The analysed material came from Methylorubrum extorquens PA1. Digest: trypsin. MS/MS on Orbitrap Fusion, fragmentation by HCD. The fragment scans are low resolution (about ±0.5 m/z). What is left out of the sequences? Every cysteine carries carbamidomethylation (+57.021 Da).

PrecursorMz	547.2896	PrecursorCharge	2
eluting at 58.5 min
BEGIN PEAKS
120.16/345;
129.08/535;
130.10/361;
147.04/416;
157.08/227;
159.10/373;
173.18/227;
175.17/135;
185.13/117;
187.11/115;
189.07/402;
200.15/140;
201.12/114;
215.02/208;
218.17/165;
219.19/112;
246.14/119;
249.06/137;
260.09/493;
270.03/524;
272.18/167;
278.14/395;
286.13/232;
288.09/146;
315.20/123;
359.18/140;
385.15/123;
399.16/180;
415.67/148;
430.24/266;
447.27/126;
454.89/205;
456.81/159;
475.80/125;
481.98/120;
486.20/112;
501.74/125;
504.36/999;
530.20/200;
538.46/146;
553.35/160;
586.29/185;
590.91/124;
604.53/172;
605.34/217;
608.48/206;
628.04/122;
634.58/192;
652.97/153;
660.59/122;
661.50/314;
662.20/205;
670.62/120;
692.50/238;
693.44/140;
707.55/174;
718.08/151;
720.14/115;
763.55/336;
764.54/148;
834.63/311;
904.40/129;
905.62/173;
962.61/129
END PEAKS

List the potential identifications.
MGAAAFDIAVK
Chance of being right: 99%

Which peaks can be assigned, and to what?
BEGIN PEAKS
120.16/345 [immonium F];
129.08/535 [y1-H2O];
130.10/361 [?];
147.04/416 [y1];
157.08/227 [?];
159.10/373 [?];
173.18/227 [?];
175.17/135 [?];
185.13/117 [?];
187.11/115 [?];
189.07/402 [b2];
200.15/140 [?];
201.12/114 [?];
215.02/208 [?];
218.17/165 [?];
219.19/112 [?];
246.14/119 [y2];
249.06/137 [?];
260.09/493 [b3];
270.03/524 [?];
272.18/167 [?];
278.14/395 [?];
286.13/232 [?];
288.09/146 [?];
315.20/123 [?];
359.18/140 [?];
385.15/123 [?];
399.16/180 [?];
415.67/148 [?];
430.24/266 [y4];
447.27/126 [?];
454.89/205 [?];
456.81/159 [?];
475.80/125 [?];
481.98/120 [y10^2];
486.20/112 [?];
501.74/125 [?];
504.36/999 [?];
530.20/200 [?];
538.46/146 [precursor-H2O^2];
553.35/160 [?];
586.29/185 [?];
590.91/124 [?];
604.53/172 [?];
605.34/217 [?];
608.48/206 [?];
628.04/122 [?];
634.58/192 [?];
652.97/153 [?];
660.59/122 [?];
661.50/314 [?];
662.20/205 [?];
670.62/120 [?];
692.50/238 [y6];
693.44/140 [y6+i];
707.55/174 [?];
718.08/151 [?];
720.14/115 [?];
763.55/336 [y7];
764.54/148 [y7+i];
834.63/311 [y8];
904.40/129 [?];
905.62/173 [y9];
962.61/129 [y10]
END PEAKS

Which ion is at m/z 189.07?
m/z 189.07 is b2: the first 2 residues (MG), charge 1+.

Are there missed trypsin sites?
No missed sites.

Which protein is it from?
Phosphate starvation-inducible protein PhoH (BK022_14655, A0A1S1P466), residues 121 to 131; the same sequence is also encoded elsewhere (other genes: 2).

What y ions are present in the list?
y1, y2, y4, y6, y7, y8, y9 and y10.